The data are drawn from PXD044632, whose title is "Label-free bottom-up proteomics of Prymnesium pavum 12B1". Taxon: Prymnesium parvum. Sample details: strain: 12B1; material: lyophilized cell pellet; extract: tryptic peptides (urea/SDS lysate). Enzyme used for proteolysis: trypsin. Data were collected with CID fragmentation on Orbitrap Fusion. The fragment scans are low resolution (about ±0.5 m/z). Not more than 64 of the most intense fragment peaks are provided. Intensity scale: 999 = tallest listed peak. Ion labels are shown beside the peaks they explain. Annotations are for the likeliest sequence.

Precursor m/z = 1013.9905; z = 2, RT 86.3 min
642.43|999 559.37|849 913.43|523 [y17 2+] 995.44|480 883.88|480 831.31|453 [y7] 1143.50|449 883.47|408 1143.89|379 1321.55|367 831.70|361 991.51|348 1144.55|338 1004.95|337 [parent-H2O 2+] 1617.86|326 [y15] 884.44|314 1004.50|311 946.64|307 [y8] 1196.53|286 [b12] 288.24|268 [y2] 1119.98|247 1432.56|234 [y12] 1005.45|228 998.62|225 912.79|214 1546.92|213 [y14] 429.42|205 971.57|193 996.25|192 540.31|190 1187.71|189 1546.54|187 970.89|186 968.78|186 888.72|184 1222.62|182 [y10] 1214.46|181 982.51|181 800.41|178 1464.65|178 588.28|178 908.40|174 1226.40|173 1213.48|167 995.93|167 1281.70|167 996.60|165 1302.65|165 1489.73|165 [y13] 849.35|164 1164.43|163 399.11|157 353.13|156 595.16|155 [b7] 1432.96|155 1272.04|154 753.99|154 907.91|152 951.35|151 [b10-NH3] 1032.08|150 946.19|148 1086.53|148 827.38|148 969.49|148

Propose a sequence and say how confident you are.
SNHAAGGPLYLDGEDLELR
Probability: 0.99